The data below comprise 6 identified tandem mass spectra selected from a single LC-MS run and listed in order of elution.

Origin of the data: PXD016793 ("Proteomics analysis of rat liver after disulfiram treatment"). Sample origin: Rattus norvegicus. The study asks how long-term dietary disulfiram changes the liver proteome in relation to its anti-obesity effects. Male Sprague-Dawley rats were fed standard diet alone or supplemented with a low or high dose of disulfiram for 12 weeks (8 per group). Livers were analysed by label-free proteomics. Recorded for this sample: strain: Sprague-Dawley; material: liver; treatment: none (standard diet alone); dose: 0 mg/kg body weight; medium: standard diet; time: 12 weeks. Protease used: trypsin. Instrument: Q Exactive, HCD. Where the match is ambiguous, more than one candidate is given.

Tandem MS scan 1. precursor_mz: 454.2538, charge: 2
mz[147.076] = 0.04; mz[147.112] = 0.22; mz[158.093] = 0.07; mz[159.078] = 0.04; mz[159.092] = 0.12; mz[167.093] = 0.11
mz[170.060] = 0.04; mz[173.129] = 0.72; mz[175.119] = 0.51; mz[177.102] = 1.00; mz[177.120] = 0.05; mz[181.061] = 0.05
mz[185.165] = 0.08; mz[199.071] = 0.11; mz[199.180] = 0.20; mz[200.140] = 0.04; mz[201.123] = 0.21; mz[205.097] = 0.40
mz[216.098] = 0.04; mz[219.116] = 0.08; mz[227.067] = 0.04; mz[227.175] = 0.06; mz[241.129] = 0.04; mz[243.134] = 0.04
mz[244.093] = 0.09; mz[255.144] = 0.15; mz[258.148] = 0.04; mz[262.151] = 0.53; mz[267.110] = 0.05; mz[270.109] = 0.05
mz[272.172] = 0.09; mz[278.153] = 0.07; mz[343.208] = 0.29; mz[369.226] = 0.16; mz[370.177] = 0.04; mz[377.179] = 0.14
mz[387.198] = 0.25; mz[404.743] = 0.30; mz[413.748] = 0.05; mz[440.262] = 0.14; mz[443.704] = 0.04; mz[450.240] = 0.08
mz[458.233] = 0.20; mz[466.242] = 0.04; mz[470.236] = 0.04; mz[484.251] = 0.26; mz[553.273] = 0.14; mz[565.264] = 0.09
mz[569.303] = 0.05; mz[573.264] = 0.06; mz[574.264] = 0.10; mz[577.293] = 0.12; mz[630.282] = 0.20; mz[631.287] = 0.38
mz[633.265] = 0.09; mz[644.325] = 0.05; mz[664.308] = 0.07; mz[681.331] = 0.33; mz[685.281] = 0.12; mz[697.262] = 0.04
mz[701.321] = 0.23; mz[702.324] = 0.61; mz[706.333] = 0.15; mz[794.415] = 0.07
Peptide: LLQSQYR
Certainty: 0.85
Close rivals: LLQSYQR (prob. 0.05)
More than one peptide fits the precursor and some of the fragments.
Modified residues: none
Matched intensity: 14%
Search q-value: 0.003
Organism: Rattus norvegicus
Peak assignments (top candidate):
ion	m/z
y1	175.119
y3	466.242
y4	553.273
y5	681.331
y6	794.415
b2	227.175
y1-NH3	158.093
y5-NH3	664.308
a2	199.180

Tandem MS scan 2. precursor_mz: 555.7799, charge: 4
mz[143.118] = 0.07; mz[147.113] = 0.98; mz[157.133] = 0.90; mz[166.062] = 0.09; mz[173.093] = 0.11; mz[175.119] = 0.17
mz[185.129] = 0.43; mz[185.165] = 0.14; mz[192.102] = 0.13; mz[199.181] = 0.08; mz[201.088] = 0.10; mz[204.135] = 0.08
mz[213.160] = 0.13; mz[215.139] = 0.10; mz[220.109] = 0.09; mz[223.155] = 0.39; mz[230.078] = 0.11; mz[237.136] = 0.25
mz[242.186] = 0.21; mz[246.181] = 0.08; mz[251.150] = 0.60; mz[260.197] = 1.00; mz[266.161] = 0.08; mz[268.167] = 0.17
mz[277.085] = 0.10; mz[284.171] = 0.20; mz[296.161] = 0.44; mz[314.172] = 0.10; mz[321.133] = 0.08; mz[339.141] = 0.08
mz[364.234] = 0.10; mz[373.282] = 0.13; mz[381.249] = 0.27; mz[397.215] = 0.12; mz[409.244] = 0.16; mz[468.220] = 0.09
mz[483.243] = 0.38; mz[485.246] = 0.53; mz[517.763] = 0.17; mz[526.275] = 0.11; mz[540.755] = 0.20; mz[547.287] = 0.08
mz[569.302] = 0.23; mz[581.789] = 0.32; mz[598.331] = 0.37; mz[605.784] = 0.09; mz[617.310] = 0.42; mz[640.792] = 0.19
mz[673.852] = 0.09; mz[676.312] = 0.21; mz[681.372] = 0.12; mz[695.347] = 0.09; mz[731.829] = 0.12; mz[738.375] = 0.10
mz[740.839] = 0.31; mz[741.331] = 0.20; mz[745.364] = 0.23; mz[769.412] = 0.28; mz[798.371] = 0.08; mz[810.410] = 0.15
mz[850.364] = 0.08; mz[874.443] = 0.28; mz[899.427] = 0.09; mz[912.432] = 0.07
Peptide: HLLYQNHQQALEM(+15.99)ISNHK
Certainty: 0.99
Modified residues: oxidation on M13
Matched intensity: 40%
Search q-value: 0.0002
Organism: Rattus norvegicus
Peak assignments:
ion	m/z
y1	147.113
y2	284.171
y4	485.246
y5	598.331
y6	745.364
b2	251.150
b3	364.234
b8²⁺	517.763
b9²⁺	581.789
b10²⁺	617.310
b11²⁺	673.852
b12²⁺	738.375
y2-H2O	266.161
y4-NH3	468.220
y6-CH4SO	681.372
y7-CH4SO	810.410
a2	223.155
internal ALE-H2O	296.161
internal ALE	314.172
internal SNH-H2O	321.133
internal SNH	339.141

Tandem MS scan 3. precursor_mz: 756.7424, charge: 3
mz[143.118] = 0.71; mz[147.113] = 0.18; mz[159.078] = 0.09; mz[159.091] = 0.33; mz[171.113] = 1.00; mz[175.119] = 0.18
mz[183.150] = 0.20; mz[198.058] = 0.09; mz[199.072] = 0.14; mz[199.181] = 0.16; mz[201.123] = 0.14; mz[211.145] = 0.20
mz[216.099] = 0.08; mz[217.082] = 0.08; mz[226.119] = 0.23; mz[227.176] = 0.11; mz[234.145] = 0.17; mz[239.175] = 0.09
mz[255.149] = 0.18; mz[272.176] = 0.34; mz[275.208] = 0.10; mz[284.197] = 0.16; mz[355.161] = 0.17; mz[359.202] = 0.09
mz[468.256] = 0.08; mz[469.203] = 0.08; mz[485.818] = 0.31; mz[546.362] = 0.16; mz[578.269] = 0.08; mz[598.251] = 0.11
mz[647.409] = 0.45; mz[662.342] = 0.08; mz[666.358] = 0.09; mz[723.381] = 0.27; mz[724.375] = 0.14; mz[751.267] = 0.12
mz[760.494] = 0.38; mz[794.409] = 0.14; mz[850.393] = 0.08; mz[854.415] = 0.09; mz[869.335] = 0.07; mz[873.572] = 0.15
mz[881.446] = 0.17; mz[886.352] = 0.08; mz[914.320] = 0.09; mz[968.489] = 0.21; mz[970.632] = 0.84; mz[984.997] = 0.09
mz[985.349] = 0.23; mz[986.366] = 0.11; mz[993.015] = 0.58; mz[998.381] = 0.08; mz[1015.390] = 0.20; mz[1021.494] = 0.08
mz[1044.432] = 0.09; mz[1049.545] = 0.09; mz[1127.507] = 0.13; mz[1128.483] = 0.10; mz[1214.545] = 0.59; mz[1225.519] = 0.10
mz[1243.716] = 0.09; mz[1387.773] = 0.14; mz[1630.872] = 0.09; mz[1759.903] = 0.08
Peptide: AVLPQENEGSGSEPLITGTLKK
Certainty: 0.99
Modified residues: none
Matched intensity: 59%
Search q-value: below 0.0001
Organism: Rattus norvegicus
Peak assignments:
ion	m/z
y1	147.113
y2	275.208
y5	546.362
y6	647.409
y7	760.494
y8	873.572
y9	970.632
y9²⁺	485.818
y12	1243.716
y14	1387.773
y16	1630.872
y17	1759.903
y19²⁺	993.015
y19³⁺	662.342
y20²⁺	1049.545
b2	171.113
b3	284.197
b8	881.446
a2	143.118
internal TG	159.078
internal LP-CO	183.150
internal SE-H2O	199.072
internal LI-CO	199.181
internal LP	211.145
internal SE	217.082
internal PQ	226.119
internal LI	227.176
internal PQE	355.161
internal PQEN	469.203
internal PQENE	598.251

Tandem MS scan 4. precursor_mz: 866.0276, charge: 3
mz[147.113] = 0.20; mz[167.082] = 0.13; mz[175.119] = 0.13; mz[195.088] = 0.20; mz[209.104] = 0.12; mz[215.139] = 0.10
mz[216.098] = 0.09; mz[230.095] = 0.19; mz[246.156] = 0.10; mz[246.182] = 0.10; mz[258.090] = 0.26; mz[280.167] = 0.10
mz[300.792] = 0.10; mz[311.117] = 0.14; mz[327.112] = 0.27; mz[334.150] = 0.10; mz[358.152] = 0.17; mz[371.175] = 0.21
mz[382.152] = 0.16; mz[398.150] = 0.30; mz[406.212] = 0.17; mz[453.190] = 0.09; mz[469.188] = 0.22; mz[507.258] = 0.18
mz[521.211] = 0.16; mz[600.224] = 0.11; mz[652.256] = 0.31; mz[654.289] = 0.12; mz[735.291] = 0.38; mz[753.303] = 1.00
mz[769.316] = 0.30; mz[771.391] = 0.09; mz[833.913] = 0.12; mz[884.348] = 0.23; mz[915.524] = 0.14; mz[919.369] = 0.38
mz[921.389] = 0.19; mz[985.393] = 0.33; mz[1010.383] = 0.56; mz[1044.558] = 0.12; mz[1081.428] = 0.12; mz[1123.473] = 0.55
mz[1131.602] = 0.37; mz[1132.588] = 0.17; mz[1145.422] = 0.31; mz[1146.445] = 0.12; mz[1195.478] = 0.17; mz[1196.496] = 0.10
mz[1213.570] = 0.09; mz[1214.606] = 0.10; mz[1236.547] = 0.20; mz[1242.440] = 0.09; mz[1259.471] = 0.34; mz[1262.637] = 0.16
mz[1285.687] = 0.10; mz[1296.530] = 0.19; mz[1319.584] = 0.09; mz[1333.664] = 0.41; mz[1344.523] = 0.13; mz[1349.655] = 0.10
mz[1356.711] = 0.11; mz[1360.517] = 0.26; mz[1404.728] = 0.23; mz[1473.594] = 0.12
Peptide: HGYYMTPC(+57.02)ILTNC(+57.02)TDDM(+15.99)TC(+57.02)VK
Certainty: 0.99
Modified residues: carbamidomethylation on C8, carbamidomethylation on C13, oxidation on M17 and carbamidomethylation on C19
Matched intensity: 58%
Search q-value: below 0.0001
Organism: Rattus norvegicus
Peak assignments:
ion	m/z
y1	147.113
y2	246.182
y3	406.212
y4	507.258
y5	654.289
y6	769.316
y7	884.348
y8	985.393
y9	1145.422
y10	1259.471
y11	1360.517
y12	1473.594
b2	195.088
b3	358.152
b4	521.211
b5	652.256
b6	753.303
b8	1010.383
b9	1123.473
b10	1236.547
y9-CH4SO	1081.428
y10-CH4SO	1195.478
y10-NH3	1242.440
b6-H2O	735.291
b11-H2O	1319.584
internal LT	215.139
internal TN	216.098
internal PC(+57.02)-CO	230.095
internal PC(+57.02)	258.090
internal PC(+57.02)I	371.175

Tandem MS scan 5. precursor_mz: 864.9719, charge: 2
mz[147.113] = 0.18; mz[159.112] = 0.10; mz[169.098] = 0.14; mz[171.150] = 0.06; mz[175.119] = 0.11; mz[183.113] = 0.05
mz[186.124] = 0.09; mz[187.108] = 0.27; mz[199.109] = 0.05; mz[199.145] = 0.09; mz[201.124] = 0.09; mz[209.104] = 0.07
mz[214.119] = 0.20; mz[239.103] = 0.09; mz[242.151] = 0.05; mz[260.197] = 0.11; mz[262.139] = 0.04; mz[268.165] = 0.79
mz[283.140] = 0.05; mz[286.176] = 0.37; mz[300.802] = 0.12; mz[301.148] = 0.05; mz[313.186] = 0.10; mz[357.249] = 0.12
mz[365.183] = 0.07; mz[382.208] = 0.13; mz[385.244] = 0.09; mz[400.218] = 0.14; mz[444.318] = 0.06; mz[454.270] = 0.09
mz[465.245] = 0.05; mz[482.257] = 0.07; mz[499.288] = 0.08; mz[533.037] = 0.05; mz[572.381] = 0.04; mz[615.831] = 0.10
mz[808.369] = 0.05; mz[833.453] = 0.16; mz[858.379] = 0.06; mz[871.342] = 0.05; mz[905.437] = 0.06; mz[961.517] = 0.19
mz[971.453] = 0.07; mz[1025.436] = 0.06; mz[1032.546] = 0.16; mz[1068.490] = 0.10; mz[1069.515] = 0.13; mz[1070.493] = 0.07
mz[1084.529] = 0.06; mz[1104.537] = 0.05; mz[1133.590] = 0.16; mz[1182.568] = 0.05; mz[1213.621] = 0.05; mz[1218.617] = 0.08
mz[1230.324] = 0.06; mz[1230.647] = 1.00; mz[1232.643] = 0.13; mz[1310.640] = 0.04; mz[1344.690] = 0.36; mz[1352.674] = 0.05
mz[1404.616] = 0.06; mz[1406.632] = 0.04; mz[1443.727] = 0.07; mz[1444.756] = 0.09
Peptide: VSVVNPTAQC(+57.02)TQALLK
Certainty: 0.99
Modified residues: carbamidomethylation on C10
Matched intensity: 69%
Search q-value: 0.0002
Organism: Rattus norvegicus
Peak assignments:
ion	m/z
y1	147.113
y2	260.197
y4	444.318
y5	572.381
y7	833.453
y8	961.517
y9	1032.546
y10	1133.590
y11	1230.647
y11²⁺	615.831
y12	1344.690
b2	187.108
b3	286.176
b4	385.244
b5	499.288
y11-NH3	1213.621
b2-H2O	169.098
b3-H2O	268.165
b5-NH3	482.257
a2	159.112
a4	357.249
internal VV-CO	171.150
internal VN-CO	186.124
internal PT	199.109
internal VV	199.145
internal VN	214.119
internal TAQ-H2O	283.140
internal TAQ	301.148
internal VVN	313.186
internal SVVN	400.218

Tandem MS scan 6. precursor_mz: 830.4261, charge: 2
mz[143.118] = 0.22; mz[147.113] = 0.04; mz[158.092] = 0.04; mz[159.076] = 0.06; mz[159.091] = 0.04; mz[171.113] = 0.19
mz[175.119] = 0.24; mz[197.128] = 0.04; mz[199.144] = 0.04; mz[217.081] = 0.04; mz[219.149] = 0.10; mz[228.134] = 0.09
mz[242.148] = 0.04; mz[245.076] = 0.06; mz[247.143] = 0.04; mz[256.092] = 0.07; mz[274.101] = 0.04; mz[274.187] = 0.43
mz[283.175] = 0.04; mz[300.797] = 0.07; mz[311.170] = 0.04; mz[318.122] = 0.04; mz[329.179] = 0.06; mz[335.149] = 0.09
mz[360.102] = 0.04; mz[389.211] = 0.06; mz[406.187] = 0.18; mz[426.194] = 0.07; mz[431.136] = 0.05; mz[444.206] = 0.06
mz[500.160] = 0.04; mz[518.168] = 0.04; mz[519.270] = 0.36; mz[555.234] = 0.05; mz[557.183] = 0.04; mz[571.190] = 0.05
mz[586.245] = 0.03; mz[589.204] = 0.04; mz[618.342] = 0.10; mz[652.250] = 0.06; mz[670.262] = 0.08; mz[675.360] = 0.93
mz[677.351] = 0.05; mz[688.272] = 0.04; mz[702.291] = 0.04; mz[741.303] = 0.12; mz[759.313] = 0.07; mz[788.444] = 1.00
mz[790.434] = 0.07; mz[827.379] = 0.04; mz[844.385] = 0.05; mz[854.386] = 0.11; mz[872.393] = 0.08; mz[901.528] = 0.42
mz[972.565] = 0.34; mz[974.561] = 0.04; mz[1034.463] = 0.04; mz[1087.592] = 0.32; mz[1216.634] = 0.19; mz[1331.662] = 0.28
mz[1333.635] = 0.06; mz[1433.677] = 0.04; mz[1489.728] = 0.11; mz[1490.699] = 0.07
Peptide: GLGTDEDAIIGVLAC(+57.02)R
Certainty: 0.99
Modified residues: carbamidomethylation on C15
Matched intensity: 78%
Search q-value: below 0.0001
Organism: Rattus norvegicus
Peak assignments:
ion	m/z
y1	175.119
y2	335.149
y3	406.187
y4	519.270
y5	618.342
y6	675.360
y7	788.444
y8	901.528
y9	972.565
y10	1087.592
y11	1216.634
y12	1331.662
y14	1489.728
b2	171.113
b3	228.134
b4	329.179
b5	444.206
b7	688.272
b8	759.313
b9	872.393
y1-NH3	158.092
y2-NH3	318.122
b4-H2O	311.170
b5-H2O	426.194
b6-H2O	555.234
b7-H2O	670.262
b8-H2O	741.303
b9-H2O	854.386
a2	143.118
internal GT	159.076
internal TD	217.081
internal DE	245.076
internal GTD-H2O	256.092
internal GTD	274.101
internal DED	360.102